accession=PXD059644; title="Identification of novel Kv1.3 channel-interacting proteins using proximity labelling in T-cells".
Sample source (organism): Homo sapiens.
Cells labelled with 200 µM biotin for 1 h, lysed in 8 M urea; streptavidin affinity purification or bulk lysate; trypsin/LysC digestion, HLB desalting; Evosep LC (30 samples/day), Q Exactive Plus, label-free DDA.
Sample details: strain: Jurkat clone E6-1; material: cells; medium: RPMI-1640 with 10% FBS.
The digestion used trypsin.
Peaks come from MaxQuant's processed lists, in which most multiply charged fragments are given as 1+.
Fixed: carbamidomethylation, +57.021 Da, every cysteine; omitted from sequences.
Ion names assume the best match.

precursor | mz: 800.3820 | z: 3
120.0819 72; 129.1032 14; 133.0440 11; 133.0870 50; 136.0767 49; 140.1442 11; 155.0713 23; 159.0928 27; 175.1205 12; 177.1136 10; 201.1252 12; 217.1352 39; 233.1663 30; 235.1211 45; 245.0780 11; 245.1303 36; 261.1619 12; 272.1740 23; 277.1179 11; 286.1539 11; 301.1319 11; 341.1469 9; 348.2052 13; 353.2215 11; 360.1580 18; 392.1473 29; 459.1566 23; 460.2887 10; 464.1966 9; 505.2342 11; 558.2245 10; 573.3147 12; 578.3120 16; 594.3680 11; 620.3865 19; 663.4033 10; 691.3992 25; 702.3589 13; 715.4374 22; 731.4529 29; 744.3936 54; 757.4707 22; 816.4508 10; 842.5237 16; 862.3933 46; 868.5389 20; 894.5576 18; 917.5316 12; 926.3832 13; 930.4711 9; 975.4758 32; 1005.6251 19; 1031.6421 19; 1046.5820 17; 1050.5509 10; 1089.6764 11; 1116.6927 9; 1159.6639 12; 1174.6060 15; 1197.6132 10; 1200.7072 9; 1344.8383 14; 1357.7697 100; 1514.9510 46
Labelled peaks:
175.12	y1 +R
272.17	y2 +P
926.38	y7
245.13	b2 +PF
578.31	b5 +VPH
691.40	b6 +I
1050.55	b9 +PFD
1197.61	b10 +F
573.31	y5-CH4SO
702.36	y6-CH4SO
862.39	y7-CH4SO
975.48	y8-CH4SO
217.14	a2
663.40	a6
348.21	int PHI
360.16	int PFD
120.08	imm. F
133.04	imm. C(cam)
136.08	imm. Y
Matches:
1. PFVPHIPFDFYLCEM[Oxidation]AFPR | 0.90
Mods: oxidation on M15
Calculated monoisotopic mass: 2398.1279 Da
Bonds covered: 8 of 18
Source protein: Interleukin enhancer-binding factor 2 (ILF2, Q12905)
Species: Homo sapiens
Measured neutral mass: 2398.124 Da
Stretches of unproven order: P1-F2, V3-H5, P7-D9, Y11-L12, C13-F17